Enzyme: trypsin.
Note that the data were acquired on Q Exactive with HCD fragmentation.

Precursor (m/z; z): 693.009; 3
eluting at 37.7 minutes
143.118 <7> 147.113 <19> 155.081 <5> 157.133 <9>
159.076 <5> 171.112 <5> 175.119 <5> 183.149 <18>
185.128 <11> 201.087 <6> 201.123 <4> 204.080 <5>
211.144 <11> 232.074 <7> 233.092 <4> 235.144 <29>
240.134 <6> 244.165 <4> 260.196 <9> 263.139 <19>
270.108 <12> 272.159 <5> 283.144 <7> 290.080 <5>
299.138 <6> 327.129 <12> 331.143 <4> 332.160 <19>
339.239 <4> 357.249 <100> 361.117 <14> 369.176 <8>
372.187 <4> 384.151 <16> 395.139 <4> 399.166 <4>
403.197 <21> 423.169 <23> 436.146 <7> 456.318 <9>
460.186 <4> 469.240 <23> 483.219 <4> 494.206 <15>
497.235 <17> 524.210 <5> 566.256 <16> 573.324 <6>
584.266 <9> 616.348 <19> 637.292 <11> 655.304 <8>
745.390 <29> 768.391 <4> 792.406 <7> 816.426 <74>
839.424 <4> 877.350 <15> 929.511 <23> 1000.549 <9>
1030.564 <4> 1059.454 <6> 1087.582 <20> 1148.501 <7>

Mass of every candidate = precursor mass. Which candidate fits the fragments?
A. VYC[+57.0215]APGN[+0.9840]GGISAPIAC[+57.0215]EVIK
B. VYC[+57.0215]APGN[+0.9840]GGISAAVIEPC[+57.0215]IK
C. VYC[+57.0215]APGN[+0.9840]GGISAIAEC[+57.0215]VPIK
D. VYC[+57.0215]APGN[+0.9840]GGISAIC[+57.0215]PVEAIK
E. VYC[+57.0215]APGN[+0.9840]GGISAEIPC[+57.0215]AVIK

C
For the b and y ions, the match counts are 11 for A, 11 for B, 16 for C, 12 for D and 11 for E.

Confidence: high, 90%
Fragment annotation:
357.25: y3
816.43: y7
745.39: y6
235.14: a2
423.17: b3
929.51: y8
1087.58: y10
147.11: y1
263.14: b2
616.35: y5
183.15: PI-CO internal
497.24: PGN[+0.9840]GGI internal
384.15: PGN[+0.9840]GG internal
494.21: b4
877.35: b9
361.12: AEC[+57.0215] internal
270.11: PGN[+0.9840] internal
327.13: PGN[+0.9840]G internal
211.14: PI internal
185.13: AI internal
260.20: y2
1000.55: y9
456.32: y4
157.13: AI-CO internal
232.07: C[+57.0215]A internal
143.12: GI-CO internal
792.41: y16²⁺
1148.50: b12
201.09: AE internal
1059.45: b11-H2O
204.08: C[+57.0215]A-CO internal
155.08: PG internal
171.11: GI internal
290.08: EC[+57.0215] internal
159.08: SA internal
272.16: ISA internal
201.12: IS internal
395.14: YC[+57.0215]A internal
339.24: y3-H2O
460.19: AEC[+57.0215]V internal